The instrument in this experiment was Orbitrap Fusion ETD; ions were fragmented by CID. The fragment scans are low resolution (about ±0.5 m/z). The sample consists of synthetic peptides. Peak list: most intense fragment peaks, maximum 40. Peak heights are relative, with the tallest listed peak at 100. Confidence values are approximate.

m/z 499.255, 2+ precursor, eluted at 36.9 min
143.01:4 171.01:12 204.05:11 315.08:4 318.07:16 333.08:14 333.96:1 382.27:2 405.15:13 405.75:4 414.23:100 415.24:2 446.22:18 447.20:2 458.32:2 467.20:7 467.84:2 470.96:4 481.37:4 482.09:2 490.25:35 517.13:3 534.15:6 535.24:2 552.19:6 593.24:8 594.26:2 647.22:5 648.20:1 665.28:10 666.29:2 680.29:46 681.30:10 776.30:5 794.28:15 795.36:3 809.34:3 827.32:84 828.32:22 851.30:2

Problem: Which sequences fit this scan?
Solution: GIM(ox)SFLEGK (almost certain)

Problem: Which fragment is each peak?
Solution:
* 143.01 = a(2)+
* 171.01 = b(2)+
* 204.05 = y(2)+
* 315.08 = y(3)-H2O+
* 318.07 = b(3)+
* 333.08 = y(3)+
* 405.15 = b(4)+
* 414.23 = y(7)++
* 446.22 = y(4)+
* 447.20 = y(4)+ isotope
* 490.25 = precursor-H2O++
* 534.15 = b(5)-H2O+
* 535.24 = b(5)-H2O+ isotope
* 552.19 = b(5)+
* 593.24 = y(5)+
* 594.26 = y(5)+ isotope
* 647.22 = b(6)-H2O+
* 665.28 = b(6)+
* 666.29 = b(6)+ isotope
* 680.29 = y(6)+
* 681.30 = y(6)+ isotope
* 776.30 = b(7)-H2O+
* 794.28 = b(7)+
* 795.36 = b(7)+ isotope
* 809.34 = y(7)-H2O+
* 827.32 = y(7)+
* 828.32 = y(7)+ isotope
* 851.30 = b(8)+

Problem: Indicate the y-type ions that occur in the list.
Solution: y2, y3, y4, y5, y6 and y7.